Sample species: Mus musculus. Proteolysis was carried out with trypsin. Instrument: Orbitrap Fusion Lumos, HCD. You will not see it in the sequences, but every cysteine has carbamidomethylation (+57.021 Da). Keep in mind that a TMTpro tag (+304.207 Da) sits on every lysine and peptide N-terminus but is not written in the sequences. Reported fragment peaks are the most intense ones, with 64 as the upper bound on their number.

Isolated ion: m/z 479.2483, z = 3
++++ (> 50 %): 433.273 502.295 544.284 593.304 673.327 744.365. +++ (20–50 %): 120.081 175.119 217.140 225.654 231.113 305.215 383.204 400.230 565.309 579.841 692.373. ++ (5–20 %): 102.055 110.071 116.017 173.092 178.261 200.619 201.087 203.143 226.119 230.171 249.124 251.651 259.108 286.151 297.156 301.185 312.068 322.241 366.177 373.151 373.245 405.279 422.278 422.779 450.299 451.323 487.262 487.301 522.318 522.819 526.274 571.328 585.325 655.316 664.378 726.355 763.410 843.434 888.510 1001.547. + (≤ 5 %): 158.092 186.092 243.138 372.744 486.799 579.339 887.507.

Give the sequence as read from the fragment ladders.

The neutral mass of the precursor (m/z 479.2483, 3+) is 1434.723 Da.

y series, reading in from the C-terminus, initial value water plus a proton (19.018):
y1 175.119: +156.101 = R
y3 400.230: +225.111 = a gap consistent with P + Q
y4 487.262: +87.032 = S
y5 544.284: +57.022 = G
y6 673.327: +129.043 = E
y7 744.365: +71.038 = A
y8 843.434: +99.069 = V
Intact peptide (MH+) less the final y ion: 592.30 = a gap consistent with C(+57.02) + Q, after taking off the terminal +304.21

Reading the b ions from the N-terminus, with a proton (1.007) as the start:
b1 433.273: +432.266 = Q with the terminal +304.21
b2 593.304: +160.031 = C(+57.02)
b3 692.373: +99.069 = V
b4 763.410: +71.037 = A

Together the steps give QCVAEGS[gap 225.111]R, with each open stretch written as its mass.

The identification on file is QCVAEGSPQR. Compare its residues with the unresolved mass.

PQ weighs 225.111, for the gap of 225.111.
Total: 1434.721 Da calculated, 1434.723 Da from the precursor.

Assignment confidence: 0.99
Interpreted peaks: imm(E) at 102.06, y1-NH3+ at 158.09, internal AE-CO at 173.09, y1+ at 175.12, y3++ at 200.62, internal AE at 201.09, internal PQ at 226.12, y2-NH3+ at 286.15, tag ion at 305.22, y3-NH3+ at 383.20, y3+ at 400.23, a1+ at 405.28, b1+ at 433.27, y4+ at 487.26, y5-H2O+ at 526.27, y5+ at 544.28, a2+ at 565.31, b2+ at 593.30, y6-H2O+ at 655.32, a3+ at 664.38, y6+ at 673.33, b3+ at 692.37, y7-H2O+ at 726.36, y7+ at 744.37, b4+ at 763.41, y8+ at 843.43